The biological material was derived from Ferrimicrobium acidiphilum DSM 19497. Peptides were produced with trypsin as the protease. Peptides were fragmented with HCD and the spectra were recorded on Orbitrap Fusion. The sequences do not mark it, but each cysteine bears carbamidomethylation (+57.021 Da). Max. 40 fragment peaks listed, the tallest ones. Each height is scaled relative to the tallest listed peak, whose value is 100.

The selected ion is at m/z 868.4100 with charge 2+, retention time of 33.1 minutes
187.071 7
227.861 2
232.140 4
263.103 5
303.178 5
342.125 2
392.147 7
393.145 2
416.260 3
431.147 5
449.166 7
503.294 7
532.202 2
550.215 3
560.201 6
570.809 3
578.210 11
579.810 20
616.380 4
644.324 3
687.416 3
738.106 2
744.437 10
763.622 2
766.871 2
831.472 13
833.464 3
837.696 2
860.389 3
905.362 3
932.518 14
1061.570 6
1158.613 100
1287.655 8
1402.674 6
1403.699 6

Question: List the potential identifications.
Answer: GEFDEPETSGALSLAGR
Estimated probability: 99%

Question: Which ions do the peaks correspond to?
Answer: y2 (232.140) | y3 (303.178) | y4 (416.260) | y5 (503.294) | y6 (616.380) | y7 (687.416) | y8 (744.437) | y9 (831.472) | y10 (932.518) | y11 (1061.570) | y12 (1158.613) | y12^2 (579.810) | y13 (1287.655) | y13^2 (644.324) | y14 (1402.674) | b2 (187.071) | b4 (449.166) | b5 (578.210) | b8 (905.362) | y12-18^2 (570.809) | y15-17^2 (766.871) | b5-18 (560.201) | a5 (550.215) | internal FD (263.103) | internal EFD (392.147)

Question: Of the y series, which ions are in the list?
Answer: y2, y3, y4, y5, y6, y7, y8, y9, y10, y11, y12, y13 and y14.

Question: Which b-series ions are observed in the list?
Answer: b2, b4, b5 and b8.

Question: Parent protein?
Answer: Pyruvate dehydrogenase E1 component (aceE, A0A0D8FY29), residues 285 to 301.